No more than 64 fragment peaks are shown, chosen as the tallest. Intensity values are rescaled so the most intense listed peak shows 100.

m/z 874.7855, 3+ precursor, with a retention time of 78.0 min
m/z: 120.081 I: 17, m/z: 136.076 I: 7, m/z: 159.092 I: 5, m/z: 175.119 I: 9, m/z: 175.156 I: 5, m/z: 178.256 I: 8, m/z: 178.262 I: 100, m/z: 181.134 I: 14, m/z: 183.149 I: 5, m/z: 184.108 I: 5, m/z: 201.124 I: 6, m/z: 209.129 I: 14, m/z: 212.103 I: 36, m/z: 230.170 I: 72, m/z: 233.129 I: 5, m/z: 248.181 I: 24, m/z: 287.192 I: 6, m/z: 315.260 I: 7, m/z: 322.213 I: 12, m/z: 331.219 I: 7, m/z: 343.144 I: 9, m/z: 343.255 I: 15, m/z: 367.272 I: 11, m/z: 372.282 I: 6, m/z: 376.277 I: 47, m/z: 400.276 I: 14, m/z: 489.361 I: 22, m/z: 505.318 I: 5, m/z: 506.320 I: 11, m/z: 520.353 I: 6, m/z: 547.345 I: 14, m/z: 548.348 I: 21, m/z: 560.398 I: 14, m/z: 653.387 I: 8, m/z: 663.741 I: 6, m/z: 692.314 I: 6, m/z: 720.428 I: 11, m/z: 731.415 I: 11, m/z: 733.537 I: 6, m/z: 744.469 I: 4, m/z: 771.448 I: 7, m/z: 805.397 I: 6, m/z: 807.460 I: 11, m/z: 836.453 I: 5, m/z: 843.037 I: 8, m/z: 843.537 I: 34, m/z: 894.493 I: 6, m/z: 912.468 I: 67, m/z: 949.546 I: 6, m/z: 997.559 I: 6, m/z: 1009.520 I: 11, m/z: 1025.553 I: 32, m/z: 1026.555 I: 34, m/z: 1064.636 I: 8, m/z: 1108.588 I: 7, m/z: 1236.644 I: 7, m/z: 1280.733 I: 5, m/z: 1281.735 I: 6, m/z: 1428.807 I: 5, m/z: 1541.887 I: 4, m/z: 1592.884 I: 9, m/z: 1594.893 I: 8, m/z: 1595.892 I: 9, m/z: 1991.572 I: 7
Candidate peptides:
* [TMT6plex]-IYFGSDIPNMFVDSSC[Carbamidomethyl]ALK[TMT6plex], 0.99
Chemical formula: C113[13C]8H186N24[15N]2O34S2 | Intensity explained: 46% | Cleavages seen: 14 of 18 | Neutral mass: 2621.335 Da
Peak identities:
376.28,y1+
489.36,y2+
560.40,y3+
720.43,y4+
807.46,y5+
894.49,y6+
1009.52,y7+
1108.59,y8+
343.26,b1+
506.32,b2+
653.39,b3+
912.47,b6+
1025.55,b7+
1236.64,b9+
315.26,a1+
997.56,a7+
343.14,internal PNM
120.08,imm F
136.08,imm Y
230.17,tag ion
1026.56,b7+ 13C

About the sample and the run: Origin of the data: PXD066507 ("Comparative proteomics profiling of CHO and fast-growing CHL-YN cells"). Sample organism: Cricetulus griseus. The sample: tmt channels: CHO-K1-IgG cells, CHL-YN-IgG cells, lung tissue (triplicates); fraction: 24. enzyme=trypsin. The fragmentation method was HCD, and the measurements were made on Orbitrap Fusion Lumos.